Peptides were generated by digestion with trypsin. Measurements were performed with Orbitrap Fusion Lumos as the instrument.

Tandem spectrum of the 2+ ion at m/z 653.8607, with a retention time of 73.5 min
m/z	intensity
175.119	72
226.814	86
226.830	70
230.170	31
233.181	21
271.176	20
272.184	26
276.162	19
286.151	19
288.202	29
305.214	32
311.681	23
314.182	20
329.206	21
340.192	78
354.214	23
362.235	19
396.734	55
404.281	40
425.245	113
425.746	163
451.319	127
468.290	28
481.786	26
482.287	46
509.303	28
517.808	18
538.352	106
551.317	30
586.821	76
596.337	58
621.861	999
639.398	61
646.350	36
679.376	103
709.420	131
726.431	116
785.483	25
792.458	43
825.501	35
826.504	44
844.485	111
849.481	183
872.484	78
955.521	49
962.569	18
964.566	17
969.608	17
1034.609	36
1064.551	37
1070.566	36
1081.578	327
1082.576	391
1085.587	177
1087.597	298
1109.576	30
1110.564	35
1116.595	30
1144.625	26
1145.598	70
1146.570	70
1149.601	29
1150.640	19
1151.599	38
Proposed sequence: (tmtpro)-GFSLYM(ox)LR
How sure: fairly high, 90%
Modifications: a TMTpro tag on the N-terminus and oxidation on M6; Elemental formula: C54[13C]7H96N12[15N]2O15S; Monoisotopic mass: 1305.7076 Da; Share of listed intensity explained: 31%; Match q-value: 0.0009; Neutral mass: 1305.707 Da; Residues the ladder does not order: none
Peak identities:
175.119: y1
271.176: y2-NH3
288.202: y2
305.214: tag ion
362.235: b1
509.303: b2
596.337: b3
621.861: p-CH4SO++
709.420: b4
844.485: a5
872.484: b5
955.521: b6-CH4SO
Further peaks fit a co-eluting peptide: (tmtpro)-VM(ox)AGLGIAVVSTSK(tmtpro) (3+, m/z 653.06): y1 451.319, y2 538.352, b2 551.317, y3 639.398, b4 679.376, y4 726.431, b5 792.458, y5 825.501, b6 849.481, b7 962.569